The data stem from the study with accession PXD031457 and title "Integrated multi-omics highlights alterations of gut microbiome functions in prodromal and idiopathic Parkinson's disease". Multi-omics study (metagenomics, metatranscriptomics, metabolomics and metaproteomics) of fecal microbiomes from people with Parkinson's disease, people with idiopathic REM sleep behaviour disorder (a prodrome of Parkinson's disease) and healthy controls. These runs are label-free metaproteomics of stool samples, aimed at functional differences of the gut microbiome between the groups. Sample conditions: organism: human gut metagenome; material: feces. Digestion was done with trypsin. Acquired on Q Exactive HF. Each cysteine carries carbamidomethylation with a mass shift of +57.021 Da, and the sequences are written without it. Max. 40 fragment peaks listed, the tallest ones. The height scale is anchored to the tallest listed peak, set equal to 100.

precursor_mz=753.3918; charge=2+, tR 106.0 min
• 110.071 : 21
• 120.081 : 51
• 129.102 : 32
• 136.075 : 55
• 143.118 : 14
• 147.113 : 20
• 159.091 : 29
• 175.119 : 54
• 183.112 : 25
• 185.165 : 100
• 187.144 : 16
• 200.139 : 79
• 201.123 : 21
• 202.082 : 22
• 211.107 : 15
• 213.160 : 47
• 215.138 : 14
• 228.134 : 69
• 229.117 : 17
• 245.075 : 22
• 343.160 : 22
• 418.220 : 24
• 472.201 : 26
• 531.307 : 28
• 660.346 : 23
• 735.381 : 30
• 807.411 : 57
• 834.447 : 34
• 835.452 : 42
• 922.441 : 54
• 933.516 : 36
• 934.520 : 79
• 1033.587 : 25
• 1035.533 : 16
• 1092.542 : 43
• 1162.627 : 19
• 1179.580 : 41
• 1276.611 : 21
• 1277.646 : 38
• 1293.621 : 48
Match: VLNSGLDFELGWR - 99%
Modifications: none; Matched intensity: 58%; Precursor neutral mass: 1504.769 Da
Annotated peaks:
• 110.071 : 21 "none"
• 120.081 : 51 "F immonium"
• 129.102 : 32 "none"
• 136.075 : 55 "none"
• 143.118 : 14 "none"
• 147.113 : 20 "none"
• 159.091 : 29 "W immonium"
• 175.119 : 54 "y1"
• 183.112 : 25 "none"
• 185.165 : 100 "a2"
• 187.144 : 16 "none"
• 200.139 : 79 "int LN-28"
• 201.123 : 21 "int LD-28"
• 202.082 : 22 "int NS"
• 211.107 : 15 "none"
• 213.160 : 47 "b2"
• 215.138 : 14 "none"
• 228.134 : 69 "int LN"
• 229.117 : 17 "int LD"
• 245.075 : 22 "none"
• 343.160 : 22 "none"
• 418.220 : 24 "y3"
• 472.201 : 26 "none"
• 531.307 : 28 "y4"
• 660.346 : 23 "y5"
• 735.381 : 30 "none"
• 807.411 : 57 "y6"
• 834.447 : 34 "none"
• 835.452 : 42 "none"
• 922.441 : 54 "y7"
• 933.516 : 36 "none"
• 934.520 : 79 "none"
• 1033.587 : 25 "none"
• 1035.533 : 16 "y8"
• 1092.542 : 43 "y9"
• 1162.627 : 19 "none"
• 1179.580 : 41 "y10"
• 1276.611 : 21 "none"
• 1277.646 : 38 "none"
• 1293.621 : 48 "y11"